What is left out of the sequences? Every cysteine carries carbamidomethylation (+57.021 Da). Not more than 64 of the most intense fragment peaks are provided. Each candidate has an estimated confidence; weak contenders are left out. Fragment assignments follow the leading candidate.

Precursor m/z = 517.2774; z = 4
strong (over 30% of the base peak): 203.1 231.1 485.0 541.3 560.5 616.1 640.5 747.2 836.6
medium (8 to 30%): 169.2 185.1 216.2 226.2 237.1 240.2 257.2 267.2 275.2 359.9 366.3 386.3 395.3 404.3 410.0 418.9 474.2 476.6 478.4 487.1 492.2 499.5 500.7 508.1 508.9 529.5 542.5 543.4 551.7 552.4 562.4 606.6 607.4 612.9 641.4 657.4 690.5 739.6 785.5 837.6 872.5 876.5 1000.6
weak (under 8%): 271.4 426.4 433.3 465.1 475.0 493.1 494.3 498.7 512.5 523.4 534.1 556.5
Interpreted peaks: 275.2 (y2 +KK), 404.3 (y3 +E), 541.3 (y4 +H), 271.4 (y4(2+)), 640.5 (y5 +V), 739.6 (y6 +V), 836.6 (y7 +P), 418.9 (y7(2+)), 747.2 (y13(2+)), 231.1 (b2 +TE), 616.1 (b11(2+)), 476.6 (b13(3+) +PV), 386.3 (y3-H2O), 523.4 (y4-H2O), 478.4 (b9-H2O(2+)), 203.1 (a2), 542.5 (y4 M+1), 641.4 (y5 M+1), 837.6 (y7 M+1)
Rank 1: TESKKPQSSEQPVVHEKK
Certainty: firm, 99%
Other candidates: none
Mods: none
Elemental formula: C88H148N26O31
Calculated monoisotopic mass: 2065.0804 Da
Precursor error: +0.1 ppm
Matched intensity: 43%
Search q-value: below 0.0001
From protein: Calpastatin (Cast, P51125)
Protein's organism: Mus musculus
Neutral mass: 2065.080 Da
Residues the ladder does not order: T1-E2, S3-K5, P6-Q11

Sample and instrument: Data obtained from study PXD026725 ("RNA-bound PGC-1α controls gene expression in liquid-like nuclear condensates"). This one is from Mus musculus. The study asks how the C-terminal domain of the transcriptional coactivator PGC-1α binds RNA and assembles protein complexes in muscle cells. Recombinant His-tagged PGC-1α CTD was used to pull down interacting proteins from C2C12 myotube nuclear extracts, with or without RNase treatment, against no-bait controls; TMT proteomics was also performed. The protease here was trypsin. Fragment m/z values are accurate only to about 0.5.